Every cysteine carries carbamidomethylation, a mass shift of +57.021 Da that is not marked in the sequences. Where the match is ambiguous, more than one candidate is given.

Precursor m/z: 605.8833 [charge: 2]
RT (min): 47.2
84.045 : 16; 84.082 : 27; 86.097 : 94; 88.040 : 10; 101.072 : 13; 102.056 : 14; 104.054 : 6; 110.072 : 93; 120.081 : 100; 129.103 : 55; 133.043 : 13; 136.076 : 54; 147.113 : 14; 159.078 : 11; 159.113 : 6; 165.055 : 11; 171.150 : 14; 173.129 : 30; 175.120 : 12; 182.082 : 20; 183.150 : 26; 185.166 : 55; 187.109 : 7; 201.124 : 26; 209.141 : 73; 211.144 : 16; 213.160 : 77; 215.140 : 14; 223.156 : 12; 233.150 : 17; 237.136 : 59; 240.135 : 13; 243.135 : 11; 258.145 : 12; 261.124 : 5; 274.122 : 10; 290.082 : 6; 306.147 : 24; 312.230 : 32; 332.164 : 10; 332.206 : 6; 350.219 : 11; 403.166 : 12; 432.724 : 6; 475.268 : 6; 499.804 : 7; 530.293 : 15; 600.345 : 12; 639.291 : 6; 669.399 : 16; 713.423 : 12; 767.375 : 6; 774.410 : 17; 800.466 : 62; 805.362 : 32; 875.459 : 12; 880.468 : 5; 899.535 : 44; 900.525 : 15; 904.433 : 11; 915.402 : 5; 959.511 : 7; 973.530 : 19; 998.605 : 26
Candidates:
1) VLVVSIARPEK (99%)
Theoretical neutral mass: 1209.7445 Da
Error: +6.2 ppm
Bonds covered: 5 of 10
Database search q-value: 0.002
Assigned peaks: 84.045 immonium E-H2O, 84.082 immonium K-NH3, 86.097 immonium L/I, 102.056 immonium E, 129.103 y1-H2O, 147.113 y1, 185.166 a2, 213.160 b2, 258.145 y2-H2O, 312.230 b3, 499.804 y9(2+), 600.345 y5, 800.466 y7, 899.535 y8, 998.605 y9

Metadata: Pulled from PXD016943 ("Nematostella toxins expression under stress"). The sample material stems from Nematostella vectensis. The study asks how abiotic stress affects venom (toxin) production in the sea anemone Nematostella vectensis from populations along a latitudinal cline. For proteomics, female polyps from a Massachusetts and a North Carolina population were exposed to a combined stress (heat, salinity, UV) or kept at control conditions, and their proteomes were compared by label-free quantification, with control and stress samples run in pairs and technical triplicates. Sample details: material: whole polyps (3 females pooled); strain: North Carolina population; treatment: control (20 °C, normal conditions). The peptides come from proteins digested with trypsin. Instrument used: Q Exactive. Fragmentation used: HCD.